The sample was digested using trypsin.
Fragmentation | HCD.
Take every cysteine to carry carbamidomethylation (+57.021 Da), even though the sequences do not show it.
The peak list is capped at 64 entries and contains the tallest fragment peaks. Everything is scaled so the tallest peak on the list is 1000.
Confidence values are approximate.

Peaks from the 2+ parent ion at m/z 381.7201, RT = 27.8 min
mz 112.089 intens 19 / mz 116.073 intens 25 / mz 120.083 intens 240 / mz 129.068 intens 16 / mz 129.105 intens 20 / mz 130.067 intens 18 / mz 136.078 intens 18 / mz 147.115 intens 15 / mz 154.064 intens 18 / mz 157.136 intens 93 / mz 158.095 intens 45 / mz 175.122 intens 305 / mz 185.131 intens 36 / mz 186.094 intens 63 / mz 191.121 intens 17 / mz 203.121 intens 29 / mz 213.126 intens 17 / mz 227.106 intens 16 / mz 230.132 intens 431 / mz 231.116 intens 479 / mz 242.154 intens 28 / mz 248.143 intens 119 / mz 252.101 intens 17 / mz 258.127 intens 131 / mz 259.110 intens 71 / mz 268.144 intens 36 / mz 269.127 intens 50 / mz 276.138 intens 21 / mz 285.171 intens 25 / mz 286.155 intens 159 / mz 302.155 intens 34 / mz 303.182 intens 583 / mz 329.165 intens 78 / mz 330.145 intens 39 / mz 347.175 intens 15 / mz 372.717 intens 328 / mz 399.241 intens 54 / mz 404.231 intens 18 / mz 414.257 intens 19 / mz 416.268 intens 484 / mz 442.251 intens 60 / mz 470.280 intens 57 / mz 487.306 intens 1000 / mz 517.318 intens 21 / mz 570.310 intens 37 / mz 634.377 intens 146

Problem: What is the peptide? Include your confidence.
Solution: {"QFALQR": "very strong"}

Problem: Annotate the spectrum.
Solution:
112.089: imm. R-NH3
120.083: imm. F
157.136: internal-AL-CO
158.095: y1-NH3+
175.122: y1+
185.131: internal-AL
242.154: internal-LQ
248.143: a2+
258.127: b2-H2O+
259.110: b2-NH3+
276.138: b2+
285.171: y2-H2O+
286.155: y2-NH3+
303.182: y2+
329.165: b3-H2O+
347.175: b3+
372.717: p-H2O++
399.241: y3-NH3+
416.268: y3+
442.251: b4-H2O+
470.280: y4-NH3+
487.306: y4+
570.310: b5-H2O+
634.377: y5+

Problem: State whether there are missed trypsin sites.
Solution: Count: 0.

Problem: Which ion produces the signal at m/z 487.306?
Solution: The peak at m/z 487.306 comes from y4+, that is, the last 4 residues (ALQR), charge 1+.

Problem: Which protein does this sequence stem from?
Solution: Regulatory-associated protein of mTOR (RPTOR, Q8N122), residues 208 to 213; the same sequence is also encoded elsewhere (other genes: 1).